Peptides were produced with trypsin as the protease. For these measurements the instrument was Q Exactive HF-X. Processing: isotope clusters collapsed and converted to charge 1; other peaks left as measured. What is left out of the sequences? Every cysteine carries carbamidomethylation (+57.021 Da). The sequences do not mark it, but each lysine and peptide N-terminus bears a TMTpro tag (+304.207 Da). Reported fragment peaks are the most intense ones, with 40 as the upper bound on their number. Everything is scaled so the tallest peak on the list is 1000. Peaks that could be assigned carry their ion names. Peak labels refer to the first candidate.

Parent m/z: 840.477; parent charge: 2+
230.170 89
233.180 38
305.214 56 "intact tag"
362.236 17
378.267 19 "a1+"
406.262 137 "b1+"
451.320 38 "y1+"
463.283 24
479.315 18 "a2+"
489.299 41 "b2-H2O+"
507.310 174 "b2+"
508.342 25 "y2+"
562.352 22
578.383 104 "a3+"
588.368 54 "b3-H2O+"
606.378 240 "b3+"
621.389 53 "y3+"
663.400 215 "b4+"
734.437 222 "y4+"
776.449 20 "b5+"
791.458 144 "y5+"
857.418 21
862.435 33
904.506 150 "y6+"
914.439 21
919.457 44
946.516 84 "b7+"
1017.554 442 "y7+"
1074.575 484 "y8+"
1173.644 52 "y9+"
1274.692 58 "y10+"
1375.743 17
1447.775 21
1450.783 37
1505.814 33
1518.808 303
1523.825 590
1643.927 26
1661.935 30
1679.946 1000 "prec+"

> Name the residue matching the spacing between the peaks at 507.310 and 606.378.
That is a gap of 99.068, so it matches valine (V) (residue mass 99.068).

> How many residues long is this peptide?
11 residues in total.

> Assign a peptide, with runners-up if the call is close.
TTVGP[Oxidation]P[Oxidation]GP[Oxidation]P[Oxidation]GK
Confidence in the match: 90%
Runners-up: nothing close

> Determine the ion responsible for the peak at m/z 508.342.
The ion y2+ gives the peak at m/z 508.342; it corresponds to the last 2 residues (GK), charge 1+.